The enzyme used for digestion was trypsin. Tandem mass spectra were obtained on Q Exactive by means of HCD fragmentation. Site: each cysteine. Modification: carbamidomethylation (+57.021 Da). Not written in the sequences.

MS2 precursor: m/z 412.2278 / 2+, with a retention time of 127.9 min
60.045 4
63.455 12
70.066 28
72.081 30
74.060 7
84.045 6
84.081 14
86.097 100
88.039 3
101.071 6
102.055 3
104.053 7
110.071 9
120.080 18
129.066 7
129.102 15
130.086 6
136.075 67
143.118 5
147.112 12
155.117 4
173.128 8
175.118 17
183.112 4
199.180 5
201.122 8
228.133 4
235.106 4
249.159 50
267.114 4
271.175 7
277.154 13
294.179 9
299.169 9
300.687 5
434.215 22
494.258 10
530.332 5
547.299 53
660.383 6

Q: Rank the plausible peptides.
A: YLLGMAR
Probability: 0.98

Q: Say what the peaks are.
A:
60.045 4 ?
63.455 12 ?
70.066 28 ?
72.081 30 ?
74.060 7 ?
84.045 6 ?
84.081 14 ?
86.097 100 immonium L/I
88.039 3 ?
101.071 6 ?
102.055 3 ?
104.053 7 immonium M
110.071 9 ?
120.080 18 ?
129.066 7 ?
129.102 15 ?
130.086 6 ?
136.075 67 immonium Y
143.118 5 ?
147.112 12 ?
155.117 4 ?
173.128 8 ?
175.118 17 y1
183.112 4 ?
199.180 5 ?
201.122 8 ?
228.133 4 ?
235.106 4 ?
249.159 50 a2
267.114 4 ?
271.175 7 ?
277.154 13 b2
294.179 9 ?
299.169 9 ?
300.687 5 ?
434.215 22 y4
494.258 10 ?
530.332 5 ?
547.299 53 y5
660.383 6 y6

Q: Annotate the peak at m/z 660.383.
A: m/z 660.383 is assigned as y6, that is, the last 6 residues (LLGMAR), charge 1+.

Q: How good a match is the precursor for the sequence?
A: The mass error is -1.4 ppm, as the calculated m/z is 412.2284.